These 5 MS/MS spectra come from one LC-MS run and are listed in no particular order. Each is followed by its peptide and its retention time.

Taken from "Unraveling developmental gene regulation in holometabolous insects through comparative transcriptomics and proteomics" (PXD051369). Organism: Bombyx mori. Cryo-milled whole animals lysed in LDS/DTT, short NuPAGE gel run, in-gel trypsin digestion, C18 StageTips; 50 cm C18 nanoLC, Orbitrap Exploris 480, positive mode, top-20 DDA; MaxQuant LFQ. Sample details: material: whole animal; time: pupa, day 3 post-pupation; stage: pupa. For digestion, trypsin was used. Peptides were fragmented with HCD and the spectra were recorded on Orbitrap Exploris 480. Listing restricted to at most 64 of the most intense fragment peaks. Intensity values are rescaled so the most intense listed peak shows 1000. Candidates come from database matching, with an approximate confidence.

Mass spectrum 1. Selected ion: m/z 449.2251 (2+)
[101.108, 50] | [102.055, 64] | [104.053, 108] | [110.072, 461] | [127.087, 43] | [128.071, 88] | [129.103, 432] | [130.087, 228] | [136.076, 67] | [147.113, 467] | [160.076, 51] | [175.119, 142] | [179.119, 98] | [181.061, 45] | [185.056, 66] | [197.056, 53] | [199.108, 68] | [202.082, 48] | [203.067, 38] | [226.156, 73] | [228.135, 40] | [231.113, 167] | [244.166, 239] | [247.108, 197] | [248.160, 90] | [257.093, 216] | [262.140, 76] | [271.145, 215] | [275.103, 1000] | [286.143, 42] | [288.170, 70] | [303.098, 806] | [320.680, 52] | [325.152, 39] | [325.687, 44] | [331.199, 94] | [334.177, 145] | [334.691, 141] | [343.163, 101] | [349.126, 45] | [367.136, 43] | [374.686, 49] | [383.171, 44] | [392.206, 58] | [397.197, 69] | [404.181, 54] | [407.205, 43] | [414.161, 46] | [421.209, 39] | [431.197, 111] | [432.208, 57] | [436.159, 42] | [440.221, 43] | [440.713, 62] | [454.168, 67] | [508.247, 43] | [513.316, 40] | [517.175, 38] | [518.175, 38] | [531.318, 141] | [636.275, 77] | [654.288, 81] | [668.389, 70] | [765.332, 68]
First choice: NDHSISPK
Match confidence: 99%
Alternative assignments: none in contention
Fragment ions: 101.108 (imm. K) | 110.072 (imm. H) | 129.103 (y1-H2O) | 130.087 (y1-NH3) | 147.113 (y1) | 202.082 (a2) | 226.156 (y2-H2O) | 244.166 (y2) | 325.687 (y6-H2O²⁺) | 331.199 (y3) | 334.691 (y6²⁺) | 349.126 (b3-H2O) | 367.136 (b3) | 392.206 (y7²⁺) | 436.159 (b4-H2O) | 440.221 (precursor-H2O²⁺) | 440.713 (precursor-NH3²⁺) | 454.168 (b4) | 531.318 (y5) | 636.275 (b6-H2O) | 654.288 (b6)
tR = 19.8 min

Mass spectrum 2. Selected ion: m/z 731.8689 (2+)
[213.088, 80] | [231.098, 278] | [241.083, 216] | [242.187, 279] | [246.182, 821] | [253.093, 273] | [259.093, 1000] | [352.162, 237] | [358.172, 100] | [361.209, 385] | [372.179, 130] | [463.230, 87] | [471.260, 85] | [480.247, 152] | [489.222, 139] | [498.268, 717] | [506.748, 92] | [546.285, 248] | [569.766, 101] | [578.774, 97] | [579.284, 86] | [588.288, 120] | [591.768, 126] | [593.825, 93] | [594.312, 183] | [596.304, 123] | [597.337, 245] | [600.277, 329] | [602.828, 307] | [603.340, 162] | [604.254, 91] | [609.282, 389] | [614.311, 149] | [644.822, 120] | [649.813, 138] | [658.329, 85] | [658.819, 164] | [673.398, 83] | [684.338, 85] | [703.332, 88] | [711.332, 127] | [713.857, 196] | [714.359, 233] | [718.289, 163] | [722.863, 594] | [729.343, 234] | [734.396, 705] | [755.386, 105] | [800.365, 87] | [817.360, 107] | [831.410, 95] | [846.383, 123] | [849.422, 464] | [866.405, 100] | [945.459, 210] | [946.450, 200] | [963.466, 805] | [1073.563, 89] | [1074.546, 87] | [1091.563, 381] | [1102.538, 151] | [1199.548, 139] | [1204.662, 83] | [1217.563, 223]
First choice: EEIKNN[Deamidated]HVHDVK
Match confidence: 99%
Alternative assignments: none in contention
Fragment ions: 231.098 (a2) | 241.083 (b2-H2O) | 242.187 (IK internal) | 246.182 (y2) | 253.093 (N[Deamidated]H internal) | 259.093 (b2) | 352.162 (N[Deamidated]HV internal) | 358.172 (KNN[Deamidated] internal) | 361.209 (y3) | 372.179 (b3) | 471.260 (IKNN[Deamidated] internal) | 489.222 (N[Deamidated]HVH internal) | 498.268 (y4) | 546.285 (y9²⁺) | 593.825 (y10-H2O²⁺) | 594.312 (y10-NH3²⁺) | 596.304 (b5-H2O) | 597.337 (y5) | 600.277 (b10-H2O²⁺) | 602.828 (y10²⁺) | 609.282 (b10²⁺) | 614.311 (b5) | 649.813 (b11-H2O²⁺) | 658.819 (b11²⁺) | 711.332 (b6-H2O) | 722.863 (precursor-H2O²⁺) | 729.343 (b6) | 734.396 (y6) | 831.410 (y7-H2O) | 849.422 (y7) | 866.405 (b7) | 945.459 (y8-H2O) | 963.466 (y8) | 1091.563 (y9) | 1102.538 (b9) | 1199.548 (b10-H2O) | 1217.563 (b10)
tR = 19.7 min

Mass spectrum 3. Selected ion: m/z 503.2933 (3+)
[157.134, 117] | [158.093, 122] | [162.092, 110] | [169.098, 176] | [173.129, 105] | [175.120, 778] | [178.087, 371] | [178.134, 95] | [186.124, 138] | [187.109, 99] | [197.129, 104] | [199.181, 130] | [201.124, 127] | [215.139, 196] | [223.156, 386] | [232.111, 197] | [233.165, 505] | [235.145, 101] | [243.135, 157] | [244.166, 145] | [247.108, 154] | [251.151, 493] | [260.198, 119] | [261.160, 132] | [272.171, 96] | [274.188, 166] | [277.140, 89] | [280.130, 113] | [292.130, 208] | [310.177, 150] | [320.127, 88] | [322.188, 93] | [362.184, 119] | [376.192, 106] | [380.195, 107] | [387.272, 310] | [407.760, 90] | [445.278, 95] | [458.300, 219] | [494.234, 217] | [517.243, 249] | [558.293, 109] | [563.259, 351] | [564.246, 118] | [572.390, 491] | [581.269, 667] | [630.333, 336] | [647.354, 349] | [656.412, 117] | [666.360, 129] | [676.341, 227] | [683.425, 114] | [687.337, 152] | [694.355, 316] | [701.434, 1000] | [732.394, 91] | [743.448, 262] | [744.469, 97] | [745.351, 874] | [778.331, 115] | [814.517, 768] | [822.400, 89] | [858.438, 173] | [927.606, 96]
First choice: HLENSLIEK[Carbamidomethyl]LVR
Match confidence: 90%
Alternative assignments: none in contention
Fragment ions: 158.093 (y1-NH3) | 173.129 (SL-CO internal) | 175.120 (y1) | 201.124 (SL internal) | 215.139 (LE-CO internal) | 223.156 (a2) | 243.135 (LE internal) | 251.151 (b2) | 274.188 (y2) | 362.184 (b3-H2O) | 380.195 (b3) | 387.272 (y3) | 407.760 (y6²⁺) | 494.234 (b4) | 563.259 (b5-H2O) | 564.246 (b5-NH3) | 572.390 (y4) | 581.269 (b5) | 666.360 (a6) | 676.341 (b6-H2O) | 683.425 (y5-H2O) | 694.355 (b6) | 701.434 (y5) | 814.517 (y6) | 927.606 (y7)
tR = 74.7 min

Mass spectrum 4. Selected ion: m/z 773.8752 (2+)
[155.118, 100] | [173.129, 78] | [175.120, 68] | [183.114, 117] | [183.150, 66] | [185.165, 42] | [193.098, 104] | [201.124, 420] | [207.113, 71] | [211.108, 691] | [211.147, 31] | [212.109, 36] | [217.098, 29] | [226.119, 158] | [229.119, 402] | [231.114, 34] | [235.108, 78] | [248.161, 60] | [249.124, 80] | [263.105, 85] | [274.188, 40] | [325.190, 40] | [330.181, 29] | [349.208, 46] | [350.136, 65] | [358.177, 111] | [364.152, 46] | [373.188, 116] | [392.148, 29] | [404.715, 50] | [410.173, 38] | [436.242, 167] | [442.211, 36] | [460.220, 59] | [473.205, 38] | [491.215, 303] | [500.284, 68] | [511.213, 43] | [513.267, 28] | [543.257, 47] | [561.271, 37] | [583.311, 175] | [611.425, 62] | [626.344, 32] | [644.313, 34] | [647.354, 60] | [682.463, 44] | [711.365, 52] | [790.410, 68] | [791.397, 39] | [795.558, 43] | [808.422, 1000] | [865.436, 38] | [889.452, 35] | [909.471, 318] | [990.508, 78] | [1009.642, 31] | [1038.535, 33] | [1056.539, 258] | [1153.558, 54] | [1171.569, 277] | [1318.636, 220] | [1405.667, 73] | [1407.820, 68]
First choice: [Acetyl]-VSFDFTPQFSTTK
Match confidence: 90%
Alternative assignments: none in contention
Fragment ions: 201.124 (a2) | 207.113 (SF-CO internal) | 211.108 (b2-H2O) | 217.098 (SF-H2O internal) | 226.119 (PQ internal) | 229.119 (b2) | 231.114 (FT-H2O internal) | 235.108 (SF internal) | 248.161 (y2) | 249.124 (FT internal) | 263.105 (FD internal) | 349.208 (y3) | 350.136 (SFD internal) | 358.177 (b3-H2O) | 364.152 (DFT internal) | 373.188 (PQF internal) | 404.715 (y7²⁺) | 410.173 (FDF internal) | 436.242 (y4) | 460.220 (PQFS internal) | 473.205 (b4-H2O) | 491.215 (b4) | 561.271 (PQFST internal) | 583.311 (y5) | 711.365 (y6) | 790.410 (y7-H2O) | 791.397 (y7-NH3) | 808.422 (y7) | 909.471 (y8) | 1038.535 (y9-H2O) | 1056.539 (y9) | 1153.558 (y10-H2O) | 1171.569 (y10) | 1318.636 (y11) | 1405.667 (y12)
tR = 109.9 min

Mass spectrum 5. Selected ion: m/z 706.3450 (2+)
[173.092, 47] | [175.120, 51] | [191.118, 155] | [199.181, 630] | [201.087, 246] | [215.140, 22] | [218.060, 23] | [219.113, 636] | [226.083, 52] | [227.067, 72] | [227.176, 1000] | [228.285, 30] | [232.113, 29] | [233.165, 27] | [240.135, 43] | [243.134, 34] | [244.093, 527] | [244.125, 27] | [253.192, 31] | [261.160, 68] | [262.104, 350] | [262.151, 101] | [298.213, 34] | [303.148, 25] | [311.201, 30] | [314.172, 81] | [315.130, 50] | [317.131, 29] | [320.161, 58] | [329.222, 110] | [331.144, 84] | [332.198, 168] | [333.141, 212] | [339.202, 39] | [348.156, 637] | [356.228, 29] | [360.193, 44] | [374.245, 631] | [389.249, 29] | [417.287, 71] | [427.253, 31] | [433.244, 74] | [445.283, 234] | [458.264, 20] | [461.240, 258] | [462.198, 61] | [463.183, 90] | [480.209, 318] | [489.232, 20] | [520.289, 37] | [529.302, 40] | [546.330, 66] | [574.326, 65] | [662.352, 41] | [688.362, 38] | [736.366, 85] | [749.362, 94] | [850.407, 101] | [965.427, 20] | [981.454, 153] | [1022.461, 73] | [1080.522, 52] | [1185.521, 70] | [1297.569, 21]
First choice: LLYGN[Deamidated]NSEPFTR
Match confidence: 98%
Alternative assignments: none in contention
Fragment ions: 175.120 (y1) | 199.181 (a2) | 227.176 (b2) | 520.289 (y4) | 736.366 (y6) | 850.407 (y7) | 965.427 (y8) | 1022.461 (y9) | 1185.521 (y10)
tR = 74.9 min